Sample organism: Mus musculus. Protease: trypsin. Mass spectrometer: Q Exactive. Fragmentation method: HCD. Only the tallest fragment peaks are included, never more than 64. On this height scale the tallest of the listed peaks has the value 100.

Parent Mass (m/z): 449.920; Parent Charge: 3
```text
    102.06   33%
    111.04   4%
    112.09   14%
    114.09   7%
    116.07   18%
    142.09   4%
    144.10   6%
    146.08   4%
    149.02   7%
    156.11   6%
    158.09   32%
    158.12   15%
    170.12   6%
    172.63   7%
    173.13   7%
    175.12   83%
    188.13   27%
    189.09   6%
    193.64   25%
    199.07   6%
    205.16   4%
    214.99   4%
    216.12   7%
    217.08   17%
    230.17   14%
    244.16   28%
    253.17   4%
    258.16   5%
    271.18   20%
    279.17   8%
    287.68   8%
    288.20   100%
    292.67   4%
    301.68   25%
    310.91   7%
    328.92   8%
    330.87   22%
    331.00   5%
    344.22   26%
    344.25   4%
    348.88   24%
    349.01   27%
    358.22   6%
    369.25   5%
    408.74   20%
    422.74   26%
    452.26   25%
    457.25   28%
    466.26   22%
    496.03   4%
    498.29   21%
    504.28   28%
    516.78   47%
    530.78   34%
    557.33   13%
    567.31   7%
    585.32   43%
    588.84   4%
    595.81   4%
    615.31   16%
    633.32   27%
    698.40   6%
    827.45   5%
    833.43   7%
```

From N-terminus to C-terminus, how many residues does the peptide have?
A total of 9 residues.

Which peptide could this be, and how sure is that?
{"[TMT6plex]-RESIESEIR": "99%"}

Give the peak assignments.
y1 at 175.12 | y2 at 288.20 | y4 at 504.28 | y5 at 633.32 | y7 at 833.43 | b1²⁺ at 193.64 | b2²⁺ at 258.16 | b3²⁺ at 301.68 | b4²⁺ at 358.22 | b5²⁺ at 422.74 | b6²⁺ at 466.26 | b7²⁺ at 530.78 | y1-NH3 at 158.09 | y2-NH3 at 271.18 | y5-H2O at 615.31 | b2-NH3 at 498.29 | b3-NH3 at 585.32 | b3-H2O²⁺ at 292.67 | b4-NH3 at 698.40 | b5-NH3 at 827.45 | b6-H2O²⁺ at 457.25 | int ES-CO at 189.09 | int ES-H2O at 199.07 | int ES at 217.08 | E immonium at 102.06 | R-NH3 immonium at 112.09 | whole tag at 230.17

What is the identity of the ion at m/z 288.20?
What appears at m/z 288.20 is y2, namely the last 2 residues (IR), charge 1+.

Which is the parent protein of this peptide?
Transitional endoplasmic reticulum ATPase (Vcp, Q01853), residues 700 to 708.

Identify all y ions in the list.
y1, y2, y4, y5 and y7.